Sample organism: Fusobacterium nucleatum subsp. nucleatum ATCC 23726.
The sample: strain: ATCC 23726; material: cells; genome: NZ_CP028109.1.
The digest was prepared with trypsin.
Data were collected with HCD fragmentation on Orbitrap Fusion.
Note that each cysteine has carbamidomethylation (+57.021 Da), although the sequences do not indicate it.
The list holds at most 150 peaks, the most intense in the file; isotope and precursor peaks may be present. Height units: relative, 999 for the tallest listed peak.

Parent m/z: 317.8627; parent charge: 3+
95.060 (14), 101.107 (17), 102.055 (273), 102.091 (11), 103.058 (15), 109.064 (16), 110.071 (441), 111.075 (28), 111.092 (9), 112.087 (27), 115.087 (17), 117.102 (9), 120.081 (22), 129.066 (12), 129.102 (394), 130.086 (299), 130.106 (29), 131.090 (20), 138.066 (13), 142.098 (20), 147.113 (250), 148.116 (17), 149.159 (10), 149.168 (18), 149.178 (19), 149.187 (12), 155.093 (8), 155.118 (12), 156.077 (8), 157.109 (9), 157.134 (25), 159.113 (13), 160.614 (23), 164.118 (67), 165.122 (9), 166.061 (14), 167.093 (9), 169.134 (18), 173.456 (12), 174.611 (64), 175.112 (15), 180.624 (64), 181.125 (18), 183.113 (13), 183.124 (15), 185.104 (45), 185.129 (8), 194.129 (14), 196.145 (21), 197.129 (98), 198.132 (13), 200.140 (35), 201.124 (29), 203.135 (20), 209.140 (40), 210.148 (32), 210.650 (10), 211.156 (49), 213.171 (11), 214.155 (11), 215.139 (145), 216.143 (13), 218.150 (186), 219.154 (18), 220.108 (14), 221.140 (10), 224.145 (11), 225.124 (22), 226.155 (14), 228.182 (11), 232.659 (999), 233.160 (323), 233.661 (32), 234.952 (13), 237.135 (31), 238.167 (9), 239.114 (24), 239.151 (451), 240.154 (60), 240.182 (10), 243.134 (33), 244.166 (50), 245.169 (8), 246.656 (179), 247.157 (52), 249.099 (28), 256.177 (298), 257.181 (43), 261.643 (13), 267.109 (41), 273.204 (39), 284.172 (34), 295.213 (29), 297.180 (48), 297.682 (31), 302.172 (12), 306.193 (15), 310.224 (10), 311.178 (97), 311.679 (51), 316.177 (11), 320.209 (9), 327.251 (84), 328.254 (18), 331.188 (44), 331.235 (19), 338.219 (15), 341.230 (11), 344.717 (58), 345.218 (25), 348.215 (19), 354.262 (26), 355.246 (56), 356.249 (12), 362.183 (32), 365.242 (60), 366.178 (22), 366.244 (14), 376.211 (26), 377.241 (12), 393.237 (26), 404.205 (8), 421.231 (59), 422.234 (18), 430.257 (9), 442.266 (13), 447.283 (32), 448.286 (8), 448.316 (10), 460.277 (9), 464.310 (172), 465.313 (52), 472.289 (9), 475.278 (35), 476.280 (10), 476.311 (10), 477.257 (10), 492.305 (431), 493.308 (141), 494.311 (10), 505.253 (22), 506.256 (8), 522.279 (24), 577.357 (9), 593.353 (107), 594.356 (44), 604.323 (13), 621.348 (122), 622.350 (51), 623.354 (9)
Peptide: VRVHELAK, probability 99%
Molecular formula: C42H74N14O11
Error: +0.1 ppm
From protein: Translation initiation factor IF-2 (infB, Q8R5Z1)
Protein positions: 3-10
Organism: Fusobacterium nucleatum
Measured neutral mass: 950.566 Da
Residues whose order the peaks leave open: V1-R2
Labelled peaks: K immonium 101.107 | E immonium 102.055 | E immonium iso1 103.058 | H immonium 110.071 | H immonium iso1 111.075 | R-NH3 immonium 112.087 | b2-NH3 2+ 120.081 | y1-H2O 129.102 | y1-NH3 130.086 | y1-H2O iso1 130.106 | y1-NH3 iso1 131.090 | y1 147.113 | y1 iso1 148.116 | LA-CO internal 157.134 | LA internal 185.129 | y2-H2O 200.140 | y2-NH3 201.124 | VH-CO internal 209.140 | EL-CO internal 215.139 | EL-CO internal iso1 216.143 | y2 218.150 | y2 iso1 219.154 | EL-H2O internal 225.124 | a2 228.182 | VH internal 237.135 | b2-H2O 238.167 | HE-CO internal 239.114 | b2-NH3 239.151 | b2-NH3 iso1 240.154 | EL internal 243.134 | b4 2+ 246.656 | b4 2+ iso1 247.157 | HE-H2O internal 249.099 | b2 256.177 | b2 iso1 257.181 | HE internal 267.109 | b5-H2O 2+ 302.172 | b5 2+ 311.178 | b5 2+ iso1 311.679 | a3 327.251 | a3 iso1 328.254 | y3 331.235 | b3-NH3 338.219 | b3 355.246 | b3 iso1 356.249 | VHE internal 366.178 | RVH internal 393.237 | y4-H2O 442.266 | y4 460.277 | a4 464.310 | a4 iso1 465.313 | b4-NH3 475.278 | b4-NH3 iso1 476.280 | b4 492.305 | b4 iso1 493.308 | b4 iso2 494.311 | RVHE internal 522.279 | a5 593.353 | a5 iso1 594.356 | b5-NH3 604.323 | b5 621.348 | b5 iso1 622.350 | b5 iso2 623.354